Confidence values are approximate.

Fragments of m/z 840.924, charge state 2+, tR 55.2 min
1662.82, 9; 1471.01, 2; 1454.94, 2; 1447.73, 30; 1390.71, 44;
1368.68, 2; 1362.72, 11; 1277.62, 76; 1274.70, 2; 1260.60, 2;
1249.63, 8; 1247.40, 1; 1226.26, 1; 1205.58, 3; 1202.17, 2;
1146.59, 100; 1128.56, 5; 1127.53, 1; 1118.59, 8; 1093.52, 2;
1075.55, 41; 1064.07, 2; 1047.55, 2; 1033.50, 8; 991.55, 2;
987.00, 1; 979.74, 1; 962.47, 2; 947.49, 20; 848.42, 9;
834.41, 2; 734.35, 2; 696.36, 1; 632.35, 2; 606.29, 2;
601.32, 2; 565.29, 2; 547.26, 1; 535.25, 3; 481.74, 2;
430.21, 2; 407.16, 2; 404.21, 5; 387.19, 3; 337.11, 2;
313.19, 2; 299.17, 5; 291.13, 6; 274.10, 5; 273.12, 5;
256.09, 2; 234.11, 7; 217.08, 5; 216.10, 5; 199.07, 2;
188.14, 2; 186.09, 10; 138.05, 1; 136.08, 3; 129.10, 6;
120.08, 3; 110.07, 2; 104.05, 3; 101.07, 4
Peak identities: 234.11: y2 +QS; 291.13: y3 +G; 404.21: y4 +L; 535.25: y5 +M; 606.29: y6 +A; 734.35: y7 +Q; 962.47: y9 +EV; 1205.58: y11 +RS; 313.19: b3 +LAQ; 632.35: b5 +YR; 848.42: b7 +SE; 947.49: b8 +V; 1075.55: b9 +Q; 1146.59: b10 +A; 1277.62: b11 +M; 1390.71: b12 +L; 1447.73: b13 +G; 216.10: y2-H2O; 217.08: y2-NH3; 273.12: y3-H2O; 274.10: y3-NH3; 387.19: y4-NH3; 565.29: b10-NH3(2+); 1260.60: b11-NH3; 1047.55: a9; 1118.59: a10; 1249.63: a11; 1362.72: a12; 186.09: GQ internal; 299.17: VQA internal; 430.21: VQAM internal; 101.07: imm Q; 104.05: imm M; 136.08: imm Y
Peptide matches:
  LAQYRSEVQAMLGQS (confidence 0.99)
Mods: none
Molecular formula: C71H117N21O24S
Bond coverage: 11 of 14
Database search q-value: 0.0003
Precursor neutral mass: 1679.833 Da

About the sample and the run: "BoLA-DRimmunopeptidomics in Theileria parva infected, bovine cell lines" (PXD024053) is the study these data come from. Organism(s): Bos taurus. Immunopeptidomics of Theileria parva-infected bovine lymphocyte cell lines with defined BoLA genotypes, to identify parasite peptides presented by BoLA-I and BoLA-DR as candidate T-cell antigens. These runs hold BoLA-DR (ILA-21) eluted peptides from individual cell lines, split into pooled odd and even HPLC fractions. No enzymatic digestion preceded the measurement of these peptides.